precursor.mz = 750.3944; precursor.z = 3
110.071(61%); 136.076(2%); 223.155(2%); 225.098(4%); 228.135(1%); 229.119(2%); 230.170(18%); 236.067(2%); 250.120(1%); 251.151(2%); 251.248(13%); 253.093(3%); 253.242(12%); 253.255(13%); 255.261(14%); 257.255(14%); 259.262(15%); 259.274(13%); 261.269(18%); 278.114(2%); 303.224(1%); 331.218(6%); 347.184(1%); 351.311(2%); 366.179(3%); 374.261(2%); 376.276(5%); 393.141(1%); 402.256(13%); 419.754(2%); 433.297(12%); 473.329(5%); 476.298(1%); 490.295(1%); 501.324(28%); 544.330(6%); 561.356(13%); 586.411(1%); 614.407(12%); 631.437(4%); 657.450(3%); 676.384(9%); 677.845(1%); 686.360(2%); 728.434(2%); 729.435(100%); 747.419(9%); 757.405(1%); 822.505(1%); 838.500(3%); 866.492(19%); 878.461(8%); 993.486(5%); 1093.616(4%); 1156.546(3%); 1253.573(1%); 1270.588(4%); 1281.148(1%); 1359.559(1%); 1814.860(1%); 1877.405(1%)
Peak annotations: 376.276 [y1 +K[TMT6plex]], 433.297 [y2 +G], 561.356 [y3 +Q], 676.384 [y4 +D], 747.419 [y5 +A], 878.461 [y6 +M], 993.486 [y7 +D], 1156.546 [y8 +Y], 1270.588 [y9 +N], 331.218 [b1 +[TMT6plex]-T], 402.256 [b2 +A], 501.324 [b3 +V], 614.407 [b4 +I], 729.435 [b5 +D], 866.492 [b6 +H], 490.295 [b7++ +L], 1093.616 [b8 +N], 686.360 [b10++ +YD], 544.330 [y3-NH3], 1253.573 [y9-NH3], 677.845 [b10-NH3++], 303.224 [a1], 374.261 [a2], 473.329 [a3], 586.411 [a4], 838.500 [a6], 223.155 [int(HL-CO)], 225.098 [int(DH-CO)], 228.135 [int(LN)], 229.119 [int(ID)], 250.120 [int(NY-CO)], 251.151 [int(HL)], 253.093 [int(DH)], 278.114 [int(NY)], 366.179 [int(IDH)], 393.141 [int(NYD)], 110.071 [imm. H], 136.076 [imm. Y], 230.170 [intact tag]
ID: [TMT6plex]-TAVIDHLNYDMADQGK[TMT6plex] [very high]
Mods: a TMT 6/10/11-plex tag on the N-terminus and a TMT 6/10/11-plex tag on K16 | Formula: C92[13C]8H159N23[15N]2O31S | Calculated mass: 2248.1564 Da | Mass error: +2.2 ppm | Intensity explained: 73% | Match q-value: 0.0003

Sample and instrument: The biological material was derived from Mytilus galloprovincialis. Protein extraction, acetone precipitation, TCEP reduction, iodoacetamide alkylation, trypsin digestion, TMT10plex labelling, multiplexing and pre-fractionation into 8 fractions; LC-ESI-MS/MS on an LTQ Orbitrap Elite. The sample: material: oocytes; multiplexed conditions: seawater control, DMSO 1.5 M, ethylene glycol 1.5 M, each cryoprotectant with flash freezing or monitored slow freezing; fraction: 4. Protein digestion was performed with trypsin. Instrument = LTQ Orbitrap Elite.